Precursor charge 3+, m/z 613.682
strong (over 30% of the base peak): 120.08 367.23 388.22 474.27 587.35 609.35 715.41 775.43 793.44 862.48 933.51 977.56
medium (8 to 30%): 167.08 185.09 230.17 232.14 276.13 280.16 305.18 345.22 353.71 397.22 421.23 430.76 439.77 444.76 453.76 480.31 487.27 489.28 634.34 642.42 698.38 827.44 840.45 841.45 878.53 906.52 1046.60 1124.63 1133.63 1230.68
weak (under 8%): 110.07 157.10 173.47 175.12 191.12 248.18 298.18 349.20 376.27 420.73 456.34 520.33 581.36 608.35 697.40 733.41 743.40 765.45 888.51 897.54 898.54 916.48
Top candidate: (+229.16)-HIEPSLAFQLELGR
Certainty: 0.99
Calculated monoisotopic mass: 1838.0253 Da | Matched intensity: 86% | Bonds covered: 13 of 13 | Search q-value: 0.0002 | Precursor neutral mass: 1838.024 Da
Assignments: 175.12 (y(1)) | 232.14 (y(2)) | 345.22 (y(3)) | 474.27 (y(4)) | 587.35 (y(5)) | 715.41 (y(6)) | 862.48 (y(7)) | 933.51 (y(8)) | 1046.60 (y(9)) | 1133.63 (y(10)) | 1230.68 (y(11)) | 367.23 (b(1)) | 480.31 (b(2)) | 609.35 (b(3)) | 305.18 (b(3)²⁺) | 353.71 (b(4)²⁺) | 793.44 (b(5)) | 397.22 (b(5)²⁺) | 906.52 (b(6)) | 453.76 (b(6)²⁺) | 977.56 (b(7)) | 489.28 (b(7)²⁺) | 1124.63 (b(8)) | 697.40 (y(6)-H2O) | 698.38 (y(6)-NH3) | 349.20 (y(6)-H2O²⁺) | 916.48 (y(8)-NH3) | 775.43 (b(5)-H2O) | 388.22 (b(5)-H2O²⁺) | 888.51 (b(6)-H2O) | 444.76 (b(6)-H2O²⁺) | 581.36 (a(3)) | 765.45 (a(5)) | 878.53 (a(6)) | 157.10 (int PS-CO) | 167.08 (int PS-H2O) | 185.09 (int PS) | 276.13 (int FQ) | 280.16 (int PSL-H2O) | 298.18 (int PSL) | 110.07 (immonium H) | 120.08 (immonium F) | 230.17 (cleaved tag)

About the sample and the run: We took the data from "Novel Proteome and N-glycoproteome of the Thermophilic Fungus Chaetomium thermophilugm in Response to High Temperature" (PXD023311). The specimen is from Thermochaetoides thermophila. Sample details: strain: CGMCC 3.17990; material: mycelium; medium: CCM medium; time: 3 days growth; temperature: 30, 50 and 55 °C mixed in one TMT set; fraction: 9. Protein digestion was performed with trypsin. Acquisition: HCD on Q Exactive Plus.